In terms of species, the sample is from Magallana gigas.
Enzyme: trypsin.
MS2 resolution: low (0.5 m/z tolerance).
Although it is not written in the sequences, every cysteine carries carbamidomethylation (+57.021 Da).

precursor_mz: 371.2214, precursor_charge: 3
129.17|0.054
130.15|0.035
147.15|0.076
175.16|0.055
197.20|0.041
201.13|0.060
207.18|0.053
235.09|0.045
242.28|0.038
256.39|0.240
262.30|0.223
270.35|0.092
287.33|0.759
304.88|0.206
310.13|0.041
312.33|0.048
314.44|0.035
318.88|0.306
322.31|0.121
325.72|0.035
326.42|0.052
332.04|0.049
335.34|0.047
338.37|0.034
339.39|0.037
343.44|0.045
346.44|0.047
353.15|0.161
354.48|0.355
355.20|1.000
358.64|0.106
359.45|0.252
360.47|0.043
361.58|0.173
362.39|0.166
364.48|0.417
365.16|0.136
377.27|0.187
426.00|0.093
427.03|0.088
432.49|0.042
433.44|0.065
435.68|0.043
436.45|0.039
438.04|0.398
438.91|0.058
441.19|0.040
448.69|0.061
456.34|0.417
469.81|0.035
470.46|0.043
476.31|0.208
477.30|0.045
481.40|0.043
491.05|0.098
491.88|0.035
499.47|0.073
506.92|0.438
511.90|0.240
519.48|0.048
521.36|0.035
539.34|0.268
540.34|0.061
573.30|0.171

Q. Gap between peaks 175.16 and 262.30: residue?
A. Gap: 87.14 | Match: serine (S) | Residue mass: 87.03

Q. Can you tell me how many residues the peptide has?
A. Peptide length = 10 residues.

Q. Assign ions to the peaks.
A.
* 287.33 = y5^2
* 506.92 = y9^2
* 456.34 = y8^2
* 318.88 = b6^2
* 539.34 = b5
* 359.45 = b7-18^2
* 262.30 = y2
* 476.31 = y4
* 304.88 = y8^3
* 377.27 = y3
* 573.30 = y5
* 426.00 = b8^2
* 270.35 = b5^2
* 540.34 = b5 13C
* 201.13 = b2
* 175.16 = y1
* 477.30 = y4 13C

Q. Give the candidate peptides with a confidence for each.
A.
1) VTKPIPVDSR (0.99)